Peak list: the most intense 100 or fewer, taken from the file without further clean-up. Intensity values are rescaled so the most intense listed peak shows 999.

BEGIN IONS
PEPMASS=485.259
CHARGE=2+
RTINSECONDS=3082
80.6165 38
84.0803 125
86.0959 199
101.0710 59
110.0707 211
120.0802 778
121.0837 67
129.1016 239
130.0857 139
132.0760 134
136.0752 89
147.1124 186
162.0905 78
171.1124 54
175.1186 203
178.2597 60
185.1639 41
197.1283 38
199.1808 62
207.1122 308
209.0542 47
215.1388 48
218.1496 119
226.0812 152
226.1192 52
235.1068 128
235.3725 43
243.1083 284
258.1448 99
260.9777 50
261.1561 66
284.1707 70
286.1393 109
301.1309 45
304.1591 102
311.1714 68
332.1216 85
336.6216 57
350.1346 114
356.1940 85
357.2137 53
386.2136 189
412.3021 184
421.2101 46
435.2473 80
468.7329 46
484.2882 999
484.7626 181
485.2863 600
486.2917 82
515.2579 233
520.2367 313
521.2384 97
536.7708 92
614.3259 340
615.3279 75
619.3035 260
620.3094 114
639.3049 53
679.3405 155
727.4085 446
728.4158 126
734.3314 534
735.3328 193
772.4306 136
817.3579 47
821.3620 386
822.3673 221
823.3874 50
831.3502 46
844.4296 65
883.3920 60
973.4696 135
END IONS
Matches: {"NQLVEPNR": "99%"}
Elemental formula: C40H68N14O14
Monoisotopic mass: 968.5039 Da
Observed mass: 968.503 Da
Order taken from the database: N1-Q2, P6-N7
Fragment matches:
86.0959 imm L/I
101.0710 imm Q
175.1186 y1+
226.0812 b2-NH3+
243.1083 b2+
356.1940 b3+
386.2136 y3+
515.2579 y4+
614.3259 y5+
615.3279 y5+ iso1
727.4085 y6+
728.4158 y6+ iso1

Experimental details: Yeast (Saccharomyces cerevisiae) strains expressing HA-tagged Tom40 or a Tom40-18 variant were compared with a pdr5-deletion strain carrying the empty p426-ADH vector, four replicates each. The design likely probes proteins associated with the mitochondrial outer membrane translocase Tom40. Conditions of this sample: organism: Saccharomyces cerevisiae. Protease for the digest: trypsin. Fragmentation: HCD.